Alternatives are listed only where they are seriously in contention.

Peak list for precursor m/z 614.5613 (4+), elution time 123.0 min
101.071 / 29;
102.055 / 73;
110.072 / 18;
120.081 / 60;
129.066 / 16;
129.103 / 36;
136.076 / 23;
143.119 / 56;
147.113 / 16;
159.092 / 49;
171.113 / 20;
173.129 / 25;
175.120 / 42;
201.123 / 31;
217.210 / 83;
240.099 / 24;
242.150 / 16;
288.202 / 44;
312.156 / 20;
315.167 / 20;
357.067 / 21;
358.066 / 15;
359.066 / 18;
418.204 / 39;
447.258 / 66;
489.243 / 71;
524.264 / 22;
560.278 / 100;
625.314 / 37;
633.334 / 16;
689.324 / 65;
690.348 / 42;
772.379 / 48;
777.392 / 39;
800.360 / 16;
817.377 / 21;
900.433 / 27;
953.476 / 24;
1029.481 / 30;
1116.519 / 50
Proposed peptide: AVIQHFQEKVESLEQEAANER [fairly high]
PTMs: none
Chemical formula: C105H167N31O37
Monoisotopic mass: 2454.2139 Da
Precursor error: +0.9 ppm
Explained intensity: 46%
Bond coverage: 8 of 20
From protein: Amyloid-beta precursor protein (APP, P05067)
Protein positions: 430-450
Protein's organism: Homo sapiens
Measured neutral mass: 2454.216 Da
Residues the ladder does not order: A1-V2, I3-E8, K9-E14, N19-E20
Peak assignments:
  101.071 Q immonium
  102.055 E immonium
  110.072 H immonium
  120.081 F immonium
  143.119 a2+
  171.113 b2+
  175.120 y1+
  418.204 y3+
  489.243 y4+
  560.278 y5+
  689.324 y6+
  690.348 b12-NH3++
  800.360 y7-NH3+
  817.377 y7+
  953.476 b8+

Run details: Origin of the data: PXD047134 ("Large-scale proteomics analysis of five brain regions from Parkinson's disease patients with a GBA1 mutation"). The sample was taken from Homo sapiens. Conditions of this sample: material: brain tissue; clinical group: idiopathic Parkinson's disease. The enzyme used for digestion was trypsin. Spectra were acquired by HCD fragmentation; the instrument was Q Exactive HF.